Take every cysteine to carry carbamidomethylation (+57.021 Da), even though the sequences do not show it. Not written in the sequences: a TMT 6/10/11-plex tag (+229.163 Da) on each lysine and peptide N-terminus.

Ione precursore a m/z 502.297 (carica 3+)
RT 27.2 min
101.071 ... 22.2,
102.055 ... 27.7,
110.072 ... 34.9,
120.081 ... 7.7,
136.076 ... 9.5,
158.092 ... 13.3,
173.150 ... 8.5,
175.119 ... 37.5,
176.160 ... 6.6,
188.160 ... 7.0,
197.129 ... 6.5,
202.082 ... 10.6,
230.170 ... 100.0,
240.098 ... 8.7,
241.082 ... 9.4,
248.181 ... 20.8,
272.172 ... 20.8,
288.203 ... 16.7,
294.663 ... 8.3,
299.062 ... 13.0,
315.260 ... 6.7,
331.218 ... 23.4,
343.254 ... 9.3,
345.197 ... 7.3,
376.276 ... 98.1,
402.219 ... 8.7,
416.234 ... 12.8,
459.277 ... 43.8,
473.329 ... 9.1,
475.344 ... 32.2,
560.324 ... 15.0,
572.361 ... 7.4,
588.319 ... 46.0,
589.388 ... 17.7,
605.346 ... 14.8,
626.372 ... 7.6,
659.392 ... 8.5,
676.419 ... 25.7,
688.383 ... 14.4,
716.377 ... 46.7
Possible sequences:
#1 TQEQISNVK (almost certain, 99%)
Chemical formula: C59[13C]8H115N15[15N]2O21
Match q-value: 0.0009
Protein: Isoform 2 of Nebulette (NEBL, O76041-2)
Location: 113-121
Organism: Homo sapiens
Order not fixed by the main ion series: none
Matched peaks:
  376.276 y1
  475.344 y2
  589.388 y3
  676.419 y4
  331.218 b1
  459.277 b2
  588.319 b3
  716.377 b4
  572.361 y3-NH3
  659.392 y4-NH3
  560.324 a3
  688.383 a4
  202.082 int(SN)
  101.071 immonium Q
  102.055 immonium E
  230.170 whole tag

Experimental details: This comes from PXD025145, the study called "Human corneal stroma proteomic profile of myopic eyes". The biological source of the sample is Homo sapiens. Recorded for this sample: run type: fraction series; material: corneal stroma tissue (surgical lenticule); clinical group: myopia; tmt channels: low myopia (3 pools) and high myopia (3 pools); fraction: fraction 5. Proteolysis: trypsin. Recorded with HCD fragmentation (instrument: Q Exactive).